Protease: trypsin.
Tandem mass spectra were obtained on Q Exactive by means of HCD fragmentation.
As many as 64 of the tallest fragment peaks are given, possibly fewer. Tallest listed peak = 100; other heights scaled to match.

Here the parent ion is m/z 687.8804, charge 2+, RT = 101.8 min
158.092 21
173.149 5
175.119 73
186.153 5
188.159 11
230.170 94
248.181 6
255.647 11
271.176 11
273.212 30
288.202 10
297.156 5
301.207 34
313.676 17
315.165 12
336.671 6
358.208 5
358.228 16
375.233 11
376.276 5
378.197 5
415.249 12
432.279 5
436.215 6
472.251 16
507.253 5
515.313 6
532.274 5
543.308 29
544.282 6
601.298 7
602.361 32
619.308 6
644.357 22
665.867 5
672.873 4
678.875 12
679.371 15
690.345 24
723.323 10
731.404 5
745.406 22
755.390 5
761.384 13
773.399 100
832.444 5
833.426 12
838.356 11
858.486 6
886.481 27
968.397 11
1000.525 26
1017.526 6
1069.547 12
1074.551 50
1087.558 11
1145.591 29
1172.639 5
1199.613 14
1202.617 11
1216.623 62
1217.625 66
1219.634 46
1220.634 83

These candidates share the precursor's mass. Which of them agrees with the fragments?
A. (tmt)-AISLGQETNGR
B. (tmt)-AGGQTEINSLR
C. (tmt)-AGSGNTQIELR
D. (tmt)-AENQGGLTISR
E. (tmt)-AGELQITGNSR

Choice B, (tmt)-AGGQTEINSLR. Per candidate, the matched b and y ions number 3 for A, 17 for B, 7 for C, 5 for D and 5 for E.

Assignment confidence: 0.99
Ions assigned:
158.092 y1-NH3
175.119 y1
230.170 cleaved tag
271.176 y2-NH3
273.212 a1
288.202 y2
297.156 int. INS-H2O
301.207 b1
315.165 int. INS
358.208 y3-NH3
358.228 b2
375.233 y3
415.249 b3
472.251 y4-NH3
515.313 a4
543.308 b4
602.361 y5
644.357 b5
678.875 precursor-H2O++
679.371 precursor-NH3++
731.404 y6
745.406 a6
755.390 b6-H2O
773.399 b6
832.444 y7
858.486 a7
886.481 b7
1000.525 b8
1017.526 y9
1069.547 b9-H2O
1074.551 y10
1087.558 b9